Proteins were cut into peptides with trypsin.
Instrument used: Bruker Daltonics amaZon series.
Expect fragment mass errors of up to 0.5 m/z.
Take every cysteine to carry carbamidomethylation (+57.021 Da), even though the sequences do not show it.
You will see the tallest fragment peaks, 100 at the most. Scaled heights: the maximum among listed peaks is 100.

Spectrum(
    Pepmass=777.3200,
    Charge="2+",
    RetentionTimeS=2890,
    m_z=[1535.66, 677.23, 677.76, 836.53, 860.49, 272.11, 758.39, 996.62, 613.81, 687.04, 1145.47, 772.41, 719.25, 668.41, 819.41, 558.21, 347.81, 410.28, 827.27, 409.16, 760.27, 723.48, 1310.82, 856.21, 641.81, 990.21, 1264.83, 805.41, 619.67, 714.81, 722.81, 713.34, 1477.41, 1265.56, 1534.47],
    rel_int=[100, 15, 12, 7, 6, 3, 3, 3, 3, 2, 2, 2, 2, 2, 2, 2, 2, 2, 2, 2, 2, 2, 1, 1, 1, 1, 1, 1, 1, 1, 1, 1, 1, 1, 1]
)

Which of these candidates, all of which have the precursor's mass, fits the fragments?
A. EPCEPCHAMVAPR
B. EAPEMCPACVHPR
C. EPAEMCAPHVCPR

EAPEMCPACVHPR, labeled B. b and y ions matched to peaks: 2 for A, 9 for B and 6 for C.

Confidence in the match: very strong, 99%
What each peak is: 272.11 -> y2, 677.23 -> y11++, 836.53 -> y7, 996.62 -> y8, 1145.47 -> b10